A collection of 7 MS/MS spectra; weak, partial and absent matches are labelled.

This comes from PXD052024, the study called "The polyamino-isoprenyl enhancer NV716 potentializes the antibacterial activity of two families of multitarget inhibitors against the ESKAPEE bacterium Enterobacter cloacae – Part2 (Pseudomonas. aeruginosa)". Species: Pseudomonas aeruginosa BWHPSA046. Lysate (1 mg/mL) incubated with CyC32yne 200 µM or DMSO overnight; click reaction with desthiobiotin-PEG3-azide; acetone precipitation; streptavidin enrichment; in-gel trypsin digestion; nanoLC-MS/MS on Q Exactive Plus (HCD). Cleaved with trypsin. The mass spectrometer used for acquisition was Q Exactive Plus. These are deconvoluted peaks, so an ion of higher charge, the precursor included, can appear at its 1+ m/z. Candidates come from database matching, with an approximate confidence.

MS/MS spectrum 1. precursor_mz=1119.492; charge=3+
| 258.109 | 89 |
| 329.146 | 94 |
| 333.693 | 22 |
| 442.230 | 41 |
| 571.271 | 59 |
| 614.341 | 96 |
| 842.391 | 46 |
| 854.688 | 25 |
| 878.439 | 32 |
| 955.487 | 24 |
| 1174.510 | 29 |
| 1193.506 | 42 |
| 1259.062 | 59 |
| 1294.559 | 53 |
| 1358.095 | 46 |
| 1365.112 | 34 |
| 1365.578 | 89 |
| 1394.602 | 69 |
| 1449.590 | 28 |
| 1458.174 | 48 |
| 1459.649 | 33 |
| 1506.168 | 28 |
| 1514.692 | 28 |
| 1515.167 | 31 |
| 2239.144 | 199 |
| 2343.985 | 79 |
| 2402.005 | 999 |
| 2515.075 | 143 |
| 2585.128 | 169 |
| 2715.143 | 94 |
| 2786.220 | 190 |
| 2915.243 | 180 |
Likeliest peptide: no peptide assigned
Precursor neutral mass: 3355.454 Da

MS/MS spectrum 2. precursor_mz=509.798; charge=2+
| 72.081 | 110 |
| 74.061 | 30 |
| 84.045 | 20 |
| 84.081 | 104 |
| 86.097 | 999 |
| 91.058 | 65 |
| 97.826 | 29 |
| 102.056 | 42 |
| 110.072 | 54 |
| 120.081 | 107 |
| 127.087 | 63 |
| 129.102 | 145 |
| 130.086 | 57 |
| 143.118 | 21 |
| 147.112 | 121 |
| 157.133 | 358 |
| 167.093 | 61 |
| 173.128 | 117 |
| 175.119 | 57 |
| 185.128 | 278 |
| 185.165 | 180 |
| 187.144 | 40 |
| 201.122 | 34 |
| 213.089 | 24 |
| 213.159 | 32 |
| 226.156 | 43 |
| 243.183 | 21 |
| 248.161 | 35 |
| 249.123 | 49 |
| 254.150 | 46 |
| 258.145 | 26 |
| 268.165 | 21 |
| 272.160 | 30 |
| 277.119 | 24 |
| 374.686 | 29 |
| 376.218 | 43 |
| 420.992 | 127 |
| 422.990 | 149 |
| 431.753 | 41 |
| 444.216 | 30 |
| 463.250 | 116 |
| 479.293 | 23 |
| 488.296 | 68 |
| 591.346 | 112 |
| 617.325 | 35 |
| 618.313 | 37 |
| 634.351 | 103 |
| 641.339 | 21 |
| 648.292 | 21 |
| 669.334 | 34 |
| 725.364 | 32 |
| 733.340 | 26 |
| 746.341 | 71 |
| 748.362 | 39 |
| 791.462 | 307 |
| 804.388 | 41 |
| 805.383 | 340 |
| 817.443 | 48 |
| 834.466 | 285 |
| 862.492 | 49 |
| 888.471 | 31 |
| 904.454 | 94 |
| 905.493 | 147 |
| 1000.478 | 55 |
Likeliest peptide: IASIK(carb)STQK
Match confidence: fairly high, 90%
Modifications: carbamylation on K5
Elemental formula: C43H79N13O15
Matched intensity: 50%
Precursor neutral mass: 1017.581 Da
Explained peaks:
- Imm-L/I, 86.097
- a2, 157.133
- y7, 834.466
- b2, 185.128
- y1-H2O, 129.102
- y1, 147.112
- internal-SI-CO, 173.128
- y4, 463.250
- Imm-K-NH3, 84.081
- y5, 634.351
- y1-NH3, 130.086
- y7-NH3, 817.443
- b3-H2O, 254.150
- y3, 376.218
- y5-NH3, 617.325
- internal-SI, 201.122
- y8-NH3, 888.471
- Imm-T, 74.061
- b3, 272.160
- y2-NH3, 258.145
- Imm-Q-NH3, 84.045

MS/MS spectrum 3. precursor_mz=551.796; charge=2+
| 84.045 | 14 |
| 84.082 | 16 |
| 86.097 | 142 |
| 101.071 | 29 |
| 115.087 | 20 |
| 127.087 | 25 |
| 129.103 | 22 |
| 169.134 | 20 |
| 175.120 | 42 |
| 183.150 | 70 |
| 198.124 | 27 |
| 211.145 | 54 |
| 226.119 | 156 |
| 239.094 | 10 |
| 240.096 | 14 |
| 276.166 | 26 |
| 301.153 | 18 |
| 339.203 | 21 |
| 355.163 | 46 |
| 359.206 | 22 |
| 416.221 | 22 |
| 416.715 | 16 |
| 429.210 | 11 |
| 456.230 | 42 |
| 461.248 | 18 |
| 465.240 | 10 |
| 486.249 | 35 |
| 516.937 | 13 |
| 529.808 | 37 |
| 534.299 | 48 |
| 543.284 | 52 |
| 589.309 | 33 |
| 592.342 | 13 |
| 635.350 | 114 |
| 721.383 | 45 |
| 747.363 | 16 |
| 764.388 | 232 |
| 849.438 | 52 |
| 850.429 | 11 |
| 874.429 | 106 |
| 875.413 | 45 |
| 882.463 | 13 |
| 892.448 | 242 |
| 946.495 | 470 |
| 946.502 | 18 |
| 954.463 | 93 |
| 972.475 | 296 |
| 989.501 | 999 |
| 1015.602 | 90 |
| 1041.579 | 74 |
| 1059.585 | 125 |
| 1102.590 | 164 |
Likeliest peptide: IPQETSK(carb)TR
Match confidence: fairly high, 90%
Modifications: carbamylation on K7
Elemental formula: C45H79N15O17
Matched intensity: 66%
Precursor neutral mass: 1101.577 Da
Explained peaks:
- y8, 989.501
- y8-NH3, 972.475
- y7, 892.448
- y6, 764.388
- parent, 1102.590
- internal-PQ, 226.119
- Imm-L/I, 86.097
- y5, 635.350
- a2, 183.150
- b2, 211.145
- parent-NH3++, 543.284
- y4, 534.299
- internal-PQE, 355.163
- y1, 175.120
- b8-NH3++, 456.230
- y8-H2O++, 486.249
- Imm-Q, 101.071
- internal-PQ-CO, 198.124
- y2, 276.166
- b3, 339.203
- y6-NH3, 747.363
- Imm-E-H2O, 84.045

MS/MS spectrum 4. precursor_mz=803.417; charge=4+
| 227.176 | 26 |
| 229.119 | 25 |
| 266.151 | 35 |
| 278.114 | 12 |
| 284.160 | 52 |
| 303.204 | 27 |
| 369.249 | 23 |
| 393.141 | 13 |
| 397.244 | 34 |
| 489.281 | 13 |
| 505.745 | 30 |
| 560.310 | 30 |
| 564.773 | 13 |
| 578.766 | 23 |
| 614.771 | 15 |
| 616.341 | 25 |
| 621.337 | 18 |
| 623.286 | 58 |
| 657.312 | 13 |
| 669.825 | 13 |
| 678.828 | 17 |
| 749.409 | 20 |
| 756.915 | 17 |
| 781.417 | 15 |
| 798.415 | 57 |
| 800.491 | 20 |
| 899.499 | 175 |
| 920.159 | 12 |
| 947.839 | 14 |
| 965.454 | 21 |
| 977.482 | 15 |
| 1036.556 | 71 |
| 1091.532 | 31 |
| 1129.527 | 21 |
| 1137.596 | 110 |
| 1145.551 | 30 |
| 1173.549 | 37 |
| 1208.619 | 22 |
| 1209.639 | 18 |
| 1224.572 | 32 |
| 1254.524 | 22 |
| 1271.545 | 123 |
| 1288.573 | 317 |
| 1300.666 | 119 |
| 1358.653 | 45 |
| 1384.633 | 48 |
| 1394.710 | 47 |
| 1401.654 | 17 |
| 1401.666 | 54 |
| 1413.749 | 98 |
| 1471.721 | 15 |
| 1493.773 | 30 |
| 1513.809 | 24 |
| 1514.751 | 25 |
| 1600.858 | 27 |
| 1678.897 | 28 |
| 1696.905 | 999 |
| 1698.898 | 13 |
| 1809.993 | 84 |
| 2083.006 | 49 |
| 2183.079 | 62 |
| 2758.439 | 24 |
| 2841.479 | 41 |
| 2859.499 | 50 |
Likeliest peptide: IAGHK(carb)AQM(ox)NYDLIPSVIYTHPEIAWVGK
Match confidence: medium, 75%
Alternatives: (carb)-IAGHKAQM(ox)NYDLIPSVIYTHPEIAWVGK, very low, 10%
Positional isomers that this scan does not fully resolve.
Precursor neutral mass: 3209.639 Da
Explained peaks, taking the likeliest candidate:
- y15, 1696.905
- b11, 1288.573
- y8, 899.499
- b11-NH3, 1271.545
- y11, 1300.666
- y10, 1137.596
- y12, 1413.749
- y16, 1809.993
- y9, 1036.556
- internal-PSV, 284.160
- b12-NH3, 1384.633
- b10, 1173.549
- internal-PSV-H2O, 266.151
- internal-IPSV, 397.244
- b11-CH4SO, 1224.572
- a10, 1145.551
- b9++, 505.745
- internal-PSVIY, 560.310
- y15-H2O, 1678.897
- y3, 303.204
- internal-LI, 227.176
- b13, 1514.751
- internal-DL, 229.119
- b10-NH3++, 578.766
- b7, 749.409
- y13++, 756.915
- b12, 1401.654
- internal-NYD, 393.141
- y4, 489.281
- internal-NY, 278.114

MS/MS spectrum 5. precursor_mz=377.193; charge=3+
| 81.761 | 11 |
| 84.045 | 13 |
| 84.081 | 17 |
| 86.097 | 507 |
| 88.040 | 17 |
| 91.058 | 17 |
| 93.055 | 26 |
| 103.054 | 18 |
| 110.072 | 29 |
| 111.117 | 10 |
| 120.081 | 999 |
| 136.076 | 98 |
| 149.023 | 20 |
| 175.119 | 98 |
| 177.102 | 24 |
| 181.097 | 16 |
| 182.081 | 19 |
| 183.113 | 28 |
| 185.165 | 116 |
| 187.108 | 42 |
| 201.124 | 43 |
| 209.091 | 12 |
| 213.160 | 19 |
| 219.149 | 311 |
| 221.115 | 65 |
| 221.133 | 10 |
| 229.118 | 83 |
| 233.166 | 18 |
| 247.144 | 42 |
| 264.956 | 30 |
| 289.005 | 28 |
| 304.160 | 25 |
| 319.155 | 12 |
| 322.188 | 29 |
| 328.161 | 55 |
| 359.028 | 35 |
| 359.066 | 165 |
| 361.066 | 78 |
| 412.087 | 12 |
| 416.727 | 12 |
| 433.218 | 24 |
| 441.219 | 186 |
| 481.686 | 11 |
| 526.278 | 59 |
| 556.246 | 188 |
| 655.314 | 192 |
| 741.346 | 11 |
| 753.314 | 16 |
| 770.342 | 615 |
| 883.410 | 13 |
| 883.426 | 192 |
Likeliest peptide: FVIDVDHER
Match confidence: high, 99%
Modifications: none
Elemental formula: C50H76N14O16
Matched intensity: 81%
Precursor neutral mass: 1128.557 Da
Termini: one end was not made by the enzyme
Explained peaks:
- Imm-F, 120.081
- y6, 770.342
- Imm-L/I, 86.097
- a2, 219.149
- y5, 655.314
- y7, 883.426
- y4, 556.246
- y3, 441.219
- internal-VI-CO, 185.165
- y1, 175.119
- internal-ID, 229.118
- y3++, 221.115
- y5++, 328.161
- internal-ID-CO, 201.124
- b2, 247.144
- Imm-H, 110.072
- y2, 304.160
- internal-VI, 213.160
- Imm-D, 88.040
- y6-NH3, 753.314
- Imm-E-H2O, 84.045
- y5-H2O++, 319.155

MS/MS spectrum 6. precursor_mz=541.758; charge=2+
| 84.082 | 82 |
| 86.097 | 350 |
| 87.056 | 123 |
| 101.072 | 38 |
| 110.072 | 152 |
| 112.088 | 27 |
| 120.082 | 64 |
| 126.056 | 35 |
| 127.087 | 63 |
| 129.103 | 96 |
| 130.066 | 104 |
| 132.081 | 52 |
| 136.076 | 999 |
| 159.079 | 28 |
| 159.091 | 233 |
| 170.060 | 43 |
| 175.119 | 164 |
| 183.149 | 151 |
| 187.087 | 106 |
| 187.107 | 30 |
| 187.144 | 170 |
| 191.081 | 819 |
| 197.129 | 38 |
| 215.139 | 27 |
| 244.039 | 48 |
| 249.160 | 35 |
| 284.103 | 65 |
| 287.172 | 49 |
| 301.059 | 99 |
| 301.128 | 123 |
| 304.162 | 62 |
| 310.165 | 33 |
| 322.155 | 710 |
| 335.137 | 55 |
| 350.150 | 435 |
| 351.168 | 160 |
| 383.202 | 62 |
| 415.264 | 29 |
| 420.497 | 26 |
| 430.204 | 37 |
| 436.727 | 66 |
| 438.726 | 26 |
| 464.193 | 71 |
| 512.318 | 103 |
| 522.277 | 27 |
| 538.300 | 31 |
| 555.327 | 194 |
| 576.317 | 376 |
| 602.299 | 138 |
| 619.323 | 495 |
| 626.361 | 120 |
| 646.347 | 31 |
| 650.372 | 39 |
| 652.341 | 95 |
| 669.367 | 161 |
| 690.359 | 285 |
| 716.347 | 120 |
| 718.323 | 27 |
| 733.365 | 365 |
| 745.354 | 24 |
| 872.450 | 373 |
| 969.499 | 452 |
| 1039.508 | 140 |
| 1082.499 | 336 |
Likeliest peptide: YWNPK(carb)M(ox)GK
Match confidence: fairly high, 90%
Modifications: carbamylation on K5 and oxidation on M6
Elemental formula: C49H71N13O13S
Matched intensity: 45%
Precursor neutral mass: 1081.501 Da
Explained peaks:
- Imm-Y, 136.076
- a2, 322.155
- y5, 619.323
- b2, 350.150
- y6, 733.365
- Imm-W, 159.091
- y5-CH4SO, 555.327
- y6-CH4SO, 669.367
- y3, 351.168
- y5-NH3, 602.299
- Imm-N, 87.056
- y6-NH3, 716.347
- y1-H2O, 129.103
- Imm-K-NH3, 84.082
- b3, 464.193
- internal-NPK(carb), 383.202
- y3-CH4SO, 287.172
- y5++, 310.165
- y2-NH3, 187.107

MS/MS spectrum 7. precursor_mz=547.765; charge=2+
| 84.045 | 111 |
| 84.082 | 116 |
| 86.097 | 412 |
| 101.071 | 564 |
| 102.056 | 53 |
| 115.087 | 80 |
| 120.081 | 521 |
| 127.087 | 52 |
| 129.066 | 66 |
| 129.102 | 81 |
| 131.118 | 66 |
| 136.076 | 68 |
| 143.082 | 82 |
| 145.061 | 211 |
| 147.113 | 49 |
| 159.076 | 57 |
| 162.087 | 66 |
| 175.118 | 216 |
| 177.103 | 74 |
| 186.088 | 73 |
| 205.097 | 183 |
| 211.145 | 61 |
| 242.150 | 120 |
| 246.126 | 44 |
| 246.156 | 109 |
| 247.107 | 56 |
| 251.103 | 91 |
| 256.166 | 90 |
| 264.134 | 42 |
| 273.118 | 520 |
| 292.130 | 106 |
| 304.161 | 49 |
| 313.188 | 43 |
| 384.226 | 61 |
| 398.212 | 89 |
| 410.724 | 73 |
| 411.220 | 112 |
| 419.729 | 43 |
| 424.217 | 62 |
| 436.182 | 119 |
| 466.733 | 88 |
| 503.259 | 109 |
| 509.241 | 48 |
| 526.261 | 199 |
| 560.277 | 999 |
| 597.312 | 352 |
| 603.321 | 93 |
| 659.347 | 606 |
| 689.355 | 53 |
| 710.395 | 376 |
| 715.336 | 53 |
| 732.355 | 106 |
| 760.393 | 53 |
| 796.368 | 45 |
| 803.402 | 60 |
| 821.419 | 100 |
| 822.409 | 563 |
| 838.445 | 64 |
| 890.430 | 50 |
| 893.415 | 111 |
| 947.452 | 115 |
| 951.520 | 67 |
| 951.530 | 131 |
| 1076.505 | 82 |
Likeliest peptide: FGSAEQK(carb)ER
Match confidence: medium, 75%
Precursor neutral mass: 1093.515 Da
Explained peaks:
- Imm-Q, 101.071
- Imm-F, 120.081
- y1, 175.118
- b2, 205.097
- y8, 947.452
- Imm-E-H2O, 84.045
- b3, 292.130
- y5, 732.355
- y4, 603.321
- a2, 177.103
- y6, 803.402
- Imm-E, 102.056
- y5-NH3, 715.336
- y7, 890.430
- y2, 304.161
- a3, 264.134